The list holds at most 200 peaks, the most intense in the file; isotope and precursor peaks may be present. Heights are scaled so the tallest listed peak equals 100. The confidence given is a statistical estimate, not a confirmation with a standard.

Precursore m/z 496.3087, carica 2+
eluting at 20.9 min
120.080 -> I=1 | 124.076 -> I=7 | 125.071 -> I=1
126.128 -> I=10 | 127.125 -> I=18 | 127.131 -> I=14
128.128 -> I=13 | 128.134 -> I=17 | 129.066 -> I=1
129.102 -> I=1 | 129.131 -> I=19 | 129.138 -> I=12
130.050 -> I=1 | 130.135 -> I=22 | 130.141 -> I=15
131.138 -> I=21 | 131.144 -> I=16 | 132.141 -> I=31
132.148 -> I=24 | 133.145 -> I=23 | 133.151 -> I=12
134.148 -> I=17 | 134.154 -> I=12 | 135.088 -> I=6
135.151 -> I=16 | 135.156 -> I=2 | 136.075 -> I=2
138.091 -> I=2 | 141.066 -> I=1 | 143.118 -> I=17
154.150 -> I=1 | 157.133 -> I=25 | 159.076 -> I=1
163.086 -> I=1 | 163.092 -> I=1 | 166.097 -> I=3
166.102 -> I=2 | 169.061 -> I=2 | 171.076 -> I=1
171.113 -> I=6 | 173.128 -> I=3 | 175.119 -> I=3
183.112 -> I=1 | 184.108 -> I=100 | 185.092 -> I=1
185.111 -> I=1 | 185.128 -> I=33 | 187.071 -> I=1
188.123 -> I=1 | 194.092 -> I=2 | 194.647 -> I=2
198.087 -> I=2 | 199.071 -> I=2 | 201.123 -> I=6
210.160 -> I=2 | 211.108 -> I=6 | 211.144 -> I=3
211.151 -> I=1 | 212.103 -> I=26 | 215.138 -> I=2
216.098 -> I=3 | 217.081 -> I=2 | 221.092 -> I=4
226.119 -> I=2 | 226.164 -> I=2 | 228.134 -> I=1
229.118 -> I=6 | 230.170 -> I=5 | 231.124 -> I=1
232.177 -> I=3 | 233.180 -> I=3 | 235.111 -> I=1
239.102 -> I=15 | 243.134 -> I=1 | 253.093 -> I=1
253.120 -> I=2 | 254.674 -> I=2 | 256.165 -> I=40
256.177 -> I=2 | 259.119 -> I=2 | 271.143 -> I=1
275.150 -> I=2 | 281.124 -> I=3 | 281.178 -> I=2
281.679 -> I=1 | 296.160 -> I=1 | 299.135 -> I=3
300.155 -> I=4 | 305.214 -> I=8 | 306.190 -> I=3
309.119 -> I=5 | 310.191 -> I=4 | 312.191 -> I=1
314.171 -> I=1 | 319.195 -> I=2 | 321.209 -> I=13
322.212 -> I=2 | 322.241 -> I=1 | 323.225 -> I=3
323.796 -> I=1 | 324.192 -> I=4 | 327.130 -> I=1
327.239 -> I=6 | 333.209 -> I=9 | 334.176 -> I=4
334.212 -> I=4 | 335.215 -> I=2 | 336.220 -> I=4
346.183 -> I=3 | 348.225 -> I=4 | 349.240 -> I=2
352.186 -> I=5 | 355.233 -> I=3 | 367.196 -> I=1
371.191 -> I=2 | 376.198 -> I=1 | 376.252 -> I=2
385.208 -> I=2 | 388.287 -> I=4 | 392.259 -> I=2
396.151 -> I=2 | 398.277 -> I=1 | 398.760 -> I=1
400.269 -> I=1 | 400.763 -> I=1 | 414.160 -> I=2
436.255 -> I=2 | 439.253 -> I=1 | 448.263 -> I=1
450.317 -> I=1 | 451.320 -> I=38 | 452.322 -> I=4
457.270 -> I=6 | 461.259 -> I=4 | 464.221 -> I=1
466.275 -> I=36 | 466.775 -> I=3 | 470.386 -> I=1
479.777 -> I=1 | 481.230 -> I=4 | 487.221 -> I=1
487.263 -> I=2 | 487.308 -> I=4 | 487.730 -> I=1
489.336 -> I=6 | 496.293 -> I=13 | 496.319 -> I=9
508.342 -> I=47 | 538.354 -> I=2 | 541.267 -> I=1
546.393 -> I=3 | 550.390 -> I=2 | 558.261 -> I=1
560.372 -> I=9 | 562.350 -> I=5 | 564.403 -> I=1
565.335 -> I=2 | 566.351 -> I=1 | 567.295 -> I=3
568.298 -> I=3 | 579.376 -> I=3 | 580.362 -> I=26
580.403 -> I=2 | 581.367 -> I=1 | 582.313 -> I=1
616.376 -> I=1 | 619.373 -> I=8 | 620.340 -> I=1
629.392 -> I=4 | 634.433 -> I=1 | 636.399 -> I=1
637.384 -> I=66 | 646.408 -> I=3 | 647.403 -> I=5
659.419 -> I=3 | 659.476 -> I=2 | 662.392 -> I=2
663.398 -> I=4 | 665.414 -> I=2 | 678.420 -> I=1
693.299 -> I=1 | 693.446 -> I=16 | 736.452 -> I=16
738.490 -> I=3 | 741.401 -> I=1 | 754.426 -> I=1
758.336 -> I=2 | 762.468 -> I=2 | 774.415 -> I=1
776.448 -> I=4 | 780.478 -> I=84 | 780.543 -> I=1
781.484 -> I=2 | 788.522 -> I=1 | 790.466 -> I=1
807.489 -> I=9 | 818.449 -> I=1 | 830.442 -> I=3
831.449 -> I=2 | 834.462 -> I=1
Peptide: ALAVEGK(+304.21)
Confidence: 95%
Not ruled out: nothing close
Modified residues: a TMTpro tag on K7 | Molecular formula: C38[13C]7H79N9[15N]2O13 | Intensity explained: 47% | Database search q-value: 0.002 | Precursor neutral mass: 990.603 Da | Stretches of unproven order: A1-L2
Marked peaks: 126.13 -> tag reporter, 127.13 -> tag reporter, 127.13 -> tag reporter, 128.13 -> tag reporter, 128.13 -> tag reporter, 129.13 -> tag reporter, 129.14 -> tag reporter, 130.14 -> tag reporter, 130.14 -> tag reporter, 131.14 -> tag reporter, 131.14 -> tag reporter, 132.14 -> tag reporter, 132.15 -> tag reporter, 133.15 -> tag reporter, 133.15 -> tag reporter, 134.15 -> tag reporter, 134.15 -> tag reporter, 135.15 -> tag reporter, 135.16 -> tag reporter, 157.13 -> a2, 185.13 -> b2, 256.17 -> b3, 300.16 -> AVE internal, 305.21 -> cleaved tag, 327.24 -> a4, 355.23 -> b4, 451.32 -> y1, 452.32 -> y1 iso1, 487.31 -> precursor-H2O^2, 508.34 -> y2, 619.37 -> y3-H2O, 637.38 -> y3, 736.45 -> y4, 790.47 -> y5-NH3, 807.49 -> y5

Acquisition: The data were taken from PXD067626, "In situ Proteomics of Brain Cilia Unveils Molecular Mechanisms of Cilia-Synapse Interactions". Organism: Mus musculus. Recorded for this sample: extract: streptavidin-enriched biotinylated proteins; fraction: fraction 3. Digested with trypsin. Fragmentation was done with HCD.